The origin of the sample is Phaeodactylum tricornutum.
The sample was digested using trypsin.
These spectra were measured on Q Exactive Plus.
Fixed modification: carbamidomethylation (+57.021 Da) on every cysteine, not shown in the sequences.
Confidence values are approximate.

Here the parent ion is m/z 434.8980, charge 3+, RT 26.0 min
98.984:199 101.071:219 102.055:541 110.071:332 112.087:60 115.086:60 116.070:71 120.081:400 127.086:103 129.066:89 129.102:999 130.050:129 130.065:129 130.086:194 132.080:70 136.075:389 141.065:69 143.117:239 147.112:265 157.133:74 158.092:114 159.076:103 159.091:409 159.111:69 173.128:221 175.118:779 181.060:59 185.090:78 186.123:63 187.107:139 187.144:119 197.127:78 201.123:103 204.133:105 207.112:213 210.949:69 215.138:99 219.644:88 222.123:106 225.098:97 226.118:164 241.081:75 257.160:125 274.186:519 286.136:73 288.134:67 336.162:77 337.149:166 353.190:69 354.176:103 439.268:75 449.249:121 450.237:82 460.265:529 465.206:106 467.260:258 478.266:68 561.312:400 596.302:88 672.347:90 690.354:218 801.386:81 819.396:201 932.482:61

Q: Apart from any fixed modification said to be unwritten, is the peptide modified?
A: Modifications to report: none.

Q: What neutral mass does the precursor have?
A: A neutral mass of 1301.672 Da follows from (m/z − 1.00728) × 3.

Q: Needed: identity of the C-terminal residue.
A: R (arginine).

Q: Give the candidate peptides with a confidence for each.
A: QNKIEETWVR 0.99

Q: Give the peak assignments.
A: {"a1": 101.071, "Imm-E": 102.055, "Imm-R-NH3": 112.087, "y1-NH3": 158.092, "Imm-W": 159.091, "y1": 175.118, "y3-NH3++": 222.123, "b2-H2O": 225.098, "y2-NH3": 257.160, "y2": 274.186, "b3-H2O": 353.190, "b3-NH3": 354.176, "y3": 460.265, "b4-NH3": 467.260, "y4": 561.312, "b5-NH3": 596.302, "y5-H2O": 672.347, "y5": 690.354, "y6-H2O": 801.386, "y6": 819.396, "y7": 932.482}

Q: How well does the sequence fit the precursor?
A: Theoretical m/z = 434.8982, thus error = -0.5 ppm.

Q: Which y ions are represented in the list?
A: y1, y2, y3, y4, y5, y6 and y7.

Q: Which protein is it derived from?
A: Uncharacterized protein (PTTT1_LOCUS19351, A0A8J9X3B8), residues 99 to 108.

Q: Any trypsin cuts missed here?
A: Number missed: 1, directly after K3.